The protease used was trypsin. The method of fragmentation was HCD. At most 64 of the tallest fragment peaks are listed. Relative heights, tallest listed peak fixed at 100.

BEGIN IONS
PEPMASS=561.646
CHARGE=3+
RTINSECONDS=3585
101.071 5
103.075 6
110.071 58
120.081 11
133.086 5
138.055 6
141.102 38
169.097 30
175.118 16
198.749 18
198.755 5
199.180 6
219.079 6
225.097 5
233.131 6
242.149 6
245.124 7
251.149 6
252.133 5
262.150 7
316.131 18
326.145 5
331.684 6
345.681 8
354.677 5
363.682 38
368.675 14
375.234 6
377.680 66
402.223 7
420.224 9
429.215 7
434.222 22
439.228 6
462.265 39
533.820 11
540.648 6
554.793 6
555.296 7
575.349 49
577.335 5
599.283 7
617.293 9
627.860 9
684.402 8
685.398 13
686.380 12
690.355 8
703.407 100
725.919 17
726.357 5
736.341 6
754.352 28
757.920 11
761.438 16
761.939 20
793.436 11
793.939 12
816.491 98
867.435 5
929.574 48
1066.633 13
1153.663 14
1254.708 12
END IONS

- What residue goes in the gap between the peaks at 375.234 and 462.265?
  They sit 87.031 apart, and that matches serine (S) (residue mass 87.032).

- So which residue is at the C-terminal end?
  Arginine, R.

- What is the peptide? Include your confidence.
  PAM(ox)ITSHLIQLSLSR [confident]

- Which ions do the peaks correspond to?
  703.407: y6+; 816.491: y7+; 377.680: b7++; 110.071: imm(H); 575.349: y5+; 929.574: y8+; 462.265: y4+; 141.102: a2+; 169.097: b2+; 754.352: b7+; 434.222: b8++; 761.939: y14-CH4SO++ 13C; 316.131: b3+; 725.919: y13-CH4SO++; 761.438: y14-CH4SO++; 175.118: y1+; 1153.663: y10+; 368.675: b7-H2O++; 685.398: y6-H2O+; 1066.633: y9+; 793.939: y14++ 13C; 1254.708: y11+; 686.380: y6-NH3+; 793.436: y14++; 533.820: y9++; 757.920: y13++; 617.293: b6+; 627.860: y11++; 690.355: b7-CH4SO+; 684.402: y12++; 245.124: y2-NH3+; 599.283: b6-H2O+; 429.215: b4+; 262.150: y2+; 555.296: b10++ 13C; 251.149: internal HL; 439.228: internal ITSH; 375.234: y3+; 736.341: b7-H2O+; 554.793: b10++; 219.079: internal AM(ox); 242.149: internal IQ; 326.145: internal TSH; 867.435: b8+; 225.097: internal SH; 726.357: a7+; 252.133: b3-CH4SO+; 577.335: y10++; 101.071: imm(Q)

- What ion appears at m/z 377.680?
  What appears at m/z 377.680 is b7++, namely the first 7 residues (PAMITSH), charge 2+.

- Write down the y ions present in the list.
  y1, y2, y3, y4, y5, y6, y7, y8, y9, y10, y11, y12, y13 and y14.

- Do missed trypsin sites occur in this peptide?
  No, none.